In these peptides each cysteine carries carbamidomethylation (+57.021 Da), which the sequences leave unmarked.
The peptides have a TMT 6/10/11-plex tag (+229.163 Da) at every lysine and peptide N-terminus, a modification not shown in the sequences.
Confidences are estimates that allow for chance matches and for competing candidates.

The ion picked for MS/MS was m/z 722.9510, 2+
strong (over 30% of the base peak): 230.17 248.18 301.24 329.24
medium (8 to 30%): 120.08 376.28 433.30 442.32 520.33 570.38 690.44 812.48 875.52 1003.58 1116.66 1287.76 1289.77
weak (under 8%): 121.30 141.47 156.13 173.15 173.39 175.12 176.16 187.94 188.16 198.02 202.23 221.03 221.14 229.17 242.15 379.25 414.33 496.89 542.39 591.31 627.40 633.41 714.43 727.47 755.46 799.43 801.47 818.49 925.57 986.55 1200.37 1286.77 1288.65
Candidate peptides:
* VLQGQGLSGK (confidence 99%)
Calculated monoisotopic mass: 1443.8815 Da
Matched intensity: 70%
Bonds covered: 9 of 9
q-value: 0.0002
Protein match: Protein flightless-1 homolog (Flii, Q9JJ28)
Protein positions: 853-862
Precursor neutral mass: 1443.887 Da
Order taken from the database: none
Fragment annotation:
  230.17 tag ion
  242.15 int(LQ)
  301.24 a1+
  329.24 b1+
  376.28 y1+
  414.33 a2+
  433.30 y2+
  442.32 b2+
  520.33 y3+
  542.39 a3+
  570.38 b3+
  627.40 b4+
  633.41 y4+
  690.44 y5+
  714.43 p-NH3++
  727.47 a5+
  755.46 b5+
  801.47 y6-NH3+
  812.48 b6+
  818.49 y6+
  875.52 y7+
  925.57 b7+
  986.55 y8-NH3+
  1003.58 y8+
  1116.66 y9+

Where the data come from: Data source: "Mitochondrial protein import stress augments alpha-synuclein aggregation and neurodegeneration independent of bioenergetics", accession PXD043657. Biological source: Mus musculus. Conditions of this sample: material: spinal cord, Triton X-100 insoluble fraction; extract: 0.5% Triton X-100 insoluble fraction. Digest: trypsin. Spectra from Orbitrap Fusion Lumos.